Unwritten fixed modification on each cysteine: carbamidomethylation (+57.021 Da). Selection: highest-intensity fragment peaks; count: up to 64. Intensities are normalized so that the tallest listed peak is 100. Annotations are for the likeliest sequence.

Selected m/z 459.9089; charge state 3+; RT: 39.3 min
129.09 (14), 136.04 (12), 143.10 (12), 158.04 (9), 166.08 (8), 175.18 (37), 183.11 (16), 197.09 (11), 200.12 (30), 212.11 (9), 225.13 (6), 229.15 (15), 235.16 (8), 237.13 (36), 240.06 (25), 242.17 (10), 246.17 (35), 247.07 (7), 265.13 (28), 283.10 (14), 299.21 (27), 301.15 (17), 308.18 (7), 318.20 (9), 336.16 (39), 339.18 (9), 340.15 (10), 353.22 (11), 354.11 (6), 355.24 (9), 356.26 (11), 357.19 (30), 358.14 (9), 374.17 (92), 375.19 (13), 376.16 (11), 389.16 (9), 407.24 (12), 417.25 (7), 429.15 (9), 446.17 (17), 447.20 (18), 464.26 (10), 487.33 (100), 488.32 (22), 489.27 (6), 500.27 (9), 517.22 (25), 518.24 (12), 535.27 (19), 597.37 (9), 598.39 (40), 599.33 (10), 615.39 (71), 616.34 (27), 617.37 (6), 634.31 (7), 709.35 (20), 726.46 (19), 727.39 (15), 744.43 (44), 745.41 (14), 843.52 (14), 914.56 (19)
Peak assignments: 136.04 immonium Y | 175.18 y1 | 183.11 b2-NH3 | 200.12 b2 | 229.15 y2-NH3 | 246.17 y2 | 301.15 b3 | 308.18 y5(2+) | 356.26 y3-H2O | 357.19 y3-NH3 | 358.14 y3-NH3 iso1 | 374.17 y3 | 375.19 y3 iso1 | 446.17 b8(2+) or b4-H2O | 447.20 b4-NH3 | 464.26 b4 | 487.33 y4 | 488.32 y4 iso1 | 517.22 b5-H2O | 535.27 b5 | 597.37 y5-H2O | 598.39 y5-NH3 | 599.33 y5-NH3 iso1 | 615.39 y5 | 634.31 b6 | 744.43 y6 | 843.52 y7 | 914.56 y8
Match: AQTYAVEQIQAR, confident
PTMs: none
Calculated monoisotopic mass: 1376.7048 Da
Explained intensity: 60%
Cleavages seen: 10 of 11
Protein: OmpH family outer membrane protein (N4G62_18145, A0ABU5LVI9)
Precursor neutral mass: 1376.705 Da

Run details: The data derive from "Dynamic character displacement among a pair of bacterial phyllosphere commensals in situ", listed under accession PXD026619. Species in the dataset: Rhizobium sp. Leaf68 and Sphingomonas sp. Leaf257. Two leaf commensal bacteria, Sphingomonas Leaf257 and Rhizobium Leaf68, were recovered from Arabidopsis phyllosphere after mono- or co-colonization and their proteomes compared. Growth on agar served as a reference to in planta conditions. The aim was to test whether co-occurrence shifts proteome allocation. Protease: trypsin. Instrument used: Orbitrap Fusion. Fragmentation used: HCD. Fragment masses are of low resolution, good to about 0.5 m/z.